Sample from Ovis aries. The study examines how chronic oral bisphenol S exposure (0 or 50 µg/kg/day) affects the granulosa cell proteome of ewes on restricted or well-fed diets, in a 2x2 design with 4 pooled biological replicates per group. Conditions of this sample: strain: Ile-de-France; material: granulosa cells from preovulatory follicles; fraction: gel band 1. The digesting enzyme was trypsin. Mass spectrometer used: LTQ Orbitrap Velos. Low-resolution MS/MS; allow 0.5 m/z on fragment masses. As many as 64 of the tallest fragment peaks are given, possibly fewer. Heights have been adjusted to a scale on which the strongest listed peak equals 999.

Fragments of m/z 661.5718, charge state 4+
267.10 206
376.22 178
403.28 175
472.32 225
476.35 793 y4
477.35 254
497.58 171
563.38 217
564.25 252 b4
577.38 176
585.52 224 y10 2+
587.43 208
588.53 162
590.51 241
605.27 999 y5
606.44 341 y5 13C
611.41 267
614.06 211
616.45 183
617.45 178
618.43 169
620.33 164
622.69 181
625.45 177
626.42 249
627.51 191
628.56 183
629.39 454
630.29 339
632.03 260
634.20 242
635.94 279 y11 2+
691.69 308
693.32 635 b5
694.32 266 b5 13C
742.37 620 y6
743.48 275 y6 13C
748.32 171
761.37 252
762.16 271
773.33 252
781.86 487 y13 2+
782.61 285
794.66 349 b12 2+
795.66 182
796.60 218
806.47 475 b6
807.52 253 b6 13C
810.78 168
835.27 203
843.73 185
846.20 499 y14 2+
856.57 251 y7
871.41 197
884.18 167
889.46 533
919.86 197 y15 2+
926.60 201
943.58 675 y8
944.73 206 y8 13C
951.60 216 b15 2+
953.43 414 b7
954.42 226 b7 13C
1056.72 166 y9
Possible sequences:
* RM[Oxidation]MEEIM[Oxidation]KYETLISNHESTIR | 0.50
* RMM[Oxidation]EEIM[Oxidation]KYETLISNHESTIR | 0.45
Localization is not certain.
Precursor neutral mass: 2642.258 Da